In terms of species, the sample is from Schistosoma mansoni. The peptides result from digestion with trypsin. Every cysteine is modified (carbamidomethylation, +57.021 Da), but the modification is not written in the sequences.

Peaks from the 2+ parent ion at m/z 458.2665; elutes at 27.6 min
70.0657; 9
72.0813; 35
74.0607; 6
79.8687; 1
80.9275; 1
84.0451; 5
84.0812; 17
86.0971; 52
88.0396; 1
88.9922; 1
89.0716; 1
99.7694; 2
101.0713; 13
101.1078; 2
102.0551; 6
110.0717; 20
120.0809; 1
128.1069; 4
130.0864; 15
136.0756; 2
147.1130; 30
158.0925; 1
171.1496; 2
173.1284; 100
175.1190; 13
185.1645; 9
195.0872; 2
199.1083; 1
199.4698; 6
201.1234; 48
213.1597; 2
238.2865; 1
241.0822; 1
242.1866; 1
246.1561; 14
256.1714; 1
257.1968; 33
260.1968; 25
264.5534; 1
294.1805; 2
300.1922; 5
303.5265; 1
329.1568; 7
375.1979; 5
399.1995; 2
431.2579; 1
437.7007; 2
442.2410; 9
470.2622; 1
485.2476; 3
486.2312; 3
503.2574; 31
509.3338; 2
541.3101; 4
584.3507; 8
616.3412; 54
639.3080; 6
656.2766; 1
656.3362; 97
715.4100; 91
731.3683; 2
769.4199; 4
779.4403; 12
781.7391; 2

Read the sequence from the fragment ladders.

Precursor at m/z 458.2665 and 2+, hence neutral mass 914.518 Da.

Stepping through the y ions from the C-terminus, beginning from water plus a proton (19.018):
y1 175.1190: +156.1012 = R
y2 246.1561: +71.0371 = A
y3 375.1979: +129.0418 = E
y4 503.2574: +128.0595 = Q
y5 616.3412: +113.0838 = L/I
y6 715.4100: +99.0688 = V
Intact peptide (MH+) less the final y ion: 200.12 = maybe L/I + S, or T + V; order not shown

b ladder (N-terminus first), start = proton (1.007):
b2 201.1234: +200.1161 = maybe L/I + S, or T + V; order not shown
b3 300.1922: +99.0688 = V

Putting the steps together: <gap 200.1161>VLQEAR. This is not a full sequence. Read L as L or I.

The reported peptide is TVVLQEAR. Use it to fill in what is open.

TV weighs 200.116, for the gap of 200.1161.
Whole peptide: calculated 914.519 Da, measured 914.518.

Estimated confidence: 99%
What each peak is: y1 at 175.1190 | y2 at 246.1561 | y3 at 375.1979 | y4 at 503.2574 | y5 at 616.3412 | y6 at 715.4100 | b2 at 201.1234 | b3 at 300.1922 | y1-NH3 at 158.0925 | y4-H2O at 485.2476 | y4-NH3 at 486.2312 | a1 at 74.0607 | a2 at 173.1284 | internal VL-CO at 185.1645 | internal VL at 213.1597 | internal VLQE at 470.2622 | imm(V) at 72.0813 | imm(E-H2O) at 84.0451 | imm(L/I) at 86.0971 | imm(Q) at 101.0713 | imm(E) at 102.0551